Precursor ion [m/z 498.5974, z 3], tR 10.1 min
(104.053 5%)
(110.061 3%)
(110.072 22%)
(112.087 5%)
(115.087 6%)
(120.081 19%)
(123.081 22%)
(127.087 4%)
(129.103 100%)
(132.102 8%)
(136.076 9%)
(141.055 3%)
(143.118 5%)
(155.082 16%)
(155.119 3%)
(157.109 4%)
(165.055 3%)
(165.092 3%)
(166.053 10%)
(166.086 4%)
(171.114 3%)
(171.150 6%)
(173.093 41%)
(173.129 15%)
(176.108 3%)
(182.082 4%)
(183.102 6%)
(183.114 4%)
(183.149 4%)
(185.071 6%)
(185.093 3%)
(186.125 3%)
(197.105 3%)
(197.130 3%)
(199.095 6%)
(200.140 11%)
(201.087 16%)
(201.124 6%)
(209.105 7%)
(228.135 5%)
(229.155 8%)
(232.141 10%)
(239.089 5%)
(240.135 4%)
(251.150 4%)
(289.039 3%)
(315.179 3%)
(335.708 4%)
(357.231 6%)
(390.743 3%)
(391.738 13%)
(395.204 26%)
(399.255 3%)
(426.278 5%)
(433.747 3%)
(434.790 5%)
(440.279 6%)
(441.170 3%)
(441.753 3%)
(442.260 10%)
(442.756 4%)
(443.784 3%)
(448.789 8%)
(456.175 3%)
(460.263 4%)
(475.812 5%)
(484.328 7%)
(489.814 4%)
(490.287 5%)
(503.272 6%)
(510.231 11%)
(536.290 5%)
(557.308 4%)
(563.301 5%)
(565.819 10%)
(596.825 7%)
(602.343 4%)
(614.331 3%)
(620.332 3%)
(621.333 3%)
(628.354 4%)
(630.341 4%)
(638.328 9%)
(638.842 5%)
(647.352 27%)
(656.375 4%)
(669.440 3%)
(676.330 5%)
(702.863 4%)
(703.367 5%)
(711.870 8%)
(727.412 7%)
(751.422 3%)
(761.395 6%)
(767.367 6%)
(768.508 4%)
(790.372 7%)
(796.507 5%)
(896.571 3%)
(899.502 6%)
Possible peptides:
* AETGRLVEKDGRY [0.99]
Formula: C63H104N20O22
Calculated mass: 1492.7634 Da
Error: +4.7 ppm
Intensity explained: 25%
Cleavages seen: 8 of 12
From protein: Putative Anion-selective porin (NITMOv2_1528, A0A0K2GAI7)
Location: 36-48
Measured neutral mass: 1492.770 Da
Cleavage: one end was not made by the enzyme
Order not shown by the fragments: G4-V7, G11-R12
Assigned peaks: 182.08 -> y1 +Y | 395.20 -> y3 +GR | 510.23 -> y4 +D | 638.33 -> y5 +K | 767.37 -> y6 +E | 596.83 -> y10++ | 647.35 -> y11++ +T | 711.87 -> y12++ +E | 201.09 -> b2 +AE | 727.41 -> b7 | 638.84 -> y11-NH3++ | 702.86 -> y12-H2O++ | 173.09 -> a2 | 315.18 -> internal TGR | 112.09 -> imm(R-NH3) | 136.08 -> imm(Y) | 703.37 -> y12-H2O++ isotope

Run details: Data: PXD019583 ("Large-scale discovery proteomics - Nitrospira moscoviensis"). Sample species: Nitrospira moscoviensis. Sample conditions: strain: M-1; genome: NZ_CP011801.1; material: cells; medium: NOB mineral salts medium with nitrite; setting: membrane bioreactor, steady state; extract: membrane protein fraction (DDM solubilised). Digestion enzyme: chymotrypsin. For these measurements the instrument was Q Exactive.